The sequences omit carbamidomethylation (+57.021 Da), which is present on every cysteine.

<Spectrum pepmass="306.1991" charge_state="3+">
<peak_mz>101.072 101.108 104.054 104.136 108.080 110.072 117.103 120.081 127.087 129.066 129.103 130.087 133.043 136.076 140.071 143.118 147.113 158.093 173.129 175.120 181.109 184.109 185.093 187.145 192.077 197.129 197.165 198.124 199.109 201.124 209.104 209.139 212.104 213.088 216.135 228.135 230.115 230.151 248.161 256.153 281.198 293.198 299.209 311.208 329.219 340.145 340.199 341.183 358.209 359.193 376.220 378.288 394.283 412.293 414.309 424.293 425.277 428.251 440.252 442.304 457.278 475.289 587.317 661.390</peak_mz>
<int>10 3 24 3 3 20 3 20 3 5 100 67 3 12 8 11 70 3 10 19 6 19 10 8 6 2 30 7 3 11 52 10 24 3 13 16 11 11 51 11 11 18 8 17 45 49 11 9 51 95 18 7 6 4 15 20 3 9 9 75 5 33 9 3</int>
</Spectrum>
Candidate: KSLLVQTK (firm, 99%)
Formula: C41H77N11O12 | Calculated mass: 915.5753 Da | Error: +0.2 ppm | Share of listed intensity explained: 64% | Cleavages seen: 6 of 7 | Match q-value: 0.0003 | Measured neutral mass: 915.575 Da | Order not fixed by the main ion series: K1-S2
Identified fragments: y1-H2O 129.103, y3-NH3 359.193, b4 442.304, y1 147.113, y1-NH3 130.087, y2 248.161, y3-H2O 358.209, b3 329.219, y4 475.289, int QT-H2O 212.104, b4-H2O 424.293, y3 376.220, b3-H2O 311.208, int VQ 228.135, a4 414.309, b2 216.135, int QT 230.115, y2-H2O 230.151, int SL 201.124, imm(Q) 101.072, int SL-CO 173.129, b2-H2O 198.124, y4-H2O 457.278, a1 101.108, b2-NH3 199.109, b4-NH3 425.277

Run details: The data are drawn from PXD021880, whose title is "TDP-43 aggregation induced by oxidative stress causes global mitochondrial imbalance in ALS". Biological source: Mus musculus. Enzyme: trypsin. Spectrometer: Q Exactive HF. These are deconvoluted peaks, so an ion of higher charge, the precursor included, can appear at its 1+ m/z.